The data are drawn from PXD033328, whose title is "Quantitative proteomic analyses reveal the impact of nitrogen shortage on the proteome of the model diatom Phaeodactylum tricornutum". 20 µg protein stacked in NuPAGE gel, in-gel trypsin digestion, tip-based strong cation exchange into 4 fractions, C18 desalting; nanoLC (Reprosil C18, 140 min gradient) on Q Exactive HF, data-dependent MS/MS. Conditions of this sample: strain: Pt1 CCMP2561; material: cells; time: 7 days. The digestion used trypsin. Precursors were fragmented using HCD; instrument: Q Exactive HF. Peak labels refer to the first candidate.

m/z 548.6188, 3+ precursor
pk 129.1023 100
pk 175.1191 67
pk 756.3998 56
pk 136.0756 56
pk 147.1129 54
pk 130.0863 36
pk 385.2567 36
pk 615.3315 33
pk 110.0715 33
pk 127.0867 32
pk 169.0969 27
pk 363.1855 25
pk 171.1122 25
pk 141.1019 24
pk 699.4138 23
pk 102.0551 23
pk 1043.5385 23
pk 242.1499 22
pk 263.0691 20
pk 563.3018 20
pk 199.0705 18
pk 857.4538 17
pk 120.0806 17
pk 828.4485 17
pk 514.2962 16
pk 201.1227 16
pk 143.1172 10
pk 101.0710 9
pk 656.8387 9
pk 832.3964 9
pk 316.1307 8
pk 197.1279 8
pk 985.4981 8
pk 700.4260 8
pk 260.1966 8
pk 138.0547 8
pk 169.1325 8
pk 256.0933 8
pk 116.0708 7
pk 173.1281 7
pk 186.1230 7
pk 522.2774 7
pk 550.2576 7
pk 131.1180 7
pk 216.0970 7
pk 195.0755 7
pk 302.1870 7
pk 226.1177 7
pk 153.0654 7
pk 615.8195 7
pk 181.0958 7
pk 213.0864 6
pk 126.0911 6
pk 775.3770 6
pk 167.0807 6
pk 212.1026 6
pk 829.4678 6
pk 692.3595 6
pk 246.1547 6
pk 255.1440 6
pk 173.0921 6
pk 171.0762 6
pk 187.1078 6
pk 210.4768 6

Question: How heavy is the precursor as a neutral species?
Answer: Taking the proton mass 1.00728 off the m/z and then multiplying by 3 gives 1642.835 Da.

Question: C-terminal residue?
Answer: Arginine, R.

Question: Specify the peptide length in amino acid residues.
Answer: 15 residues in total.

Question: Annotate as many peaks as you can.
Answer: immonium Q 101.0710 | immonium E 102.0551 | a2 169.1325 | y1 175.1191 | b2 197.1279 | int. PAM(ox) 316.1307 | y3 385.2567 | y4 514.2962 | y9++ 522.2774 | y10-NH3++ 563.3018 | y11++ 615.3315 | y6 699.4138 | y7 828.4485 | y9 1043.5385

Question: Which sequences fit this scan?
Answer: {"VPAM(ox)SVSQEGKEPLR": "confident"}

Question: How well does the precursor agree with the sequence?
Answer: Calculation gives m/z 548.6189, hence an error of -0.2 ppm.

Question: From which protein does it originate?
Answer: Glutathione S-transferase (PHATRDRAFT_bd420, B7S3U7), residues 103 to 117.

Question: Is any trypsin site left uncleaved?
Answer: It contains 1, located after K11.

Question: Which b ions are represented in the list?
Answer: b2.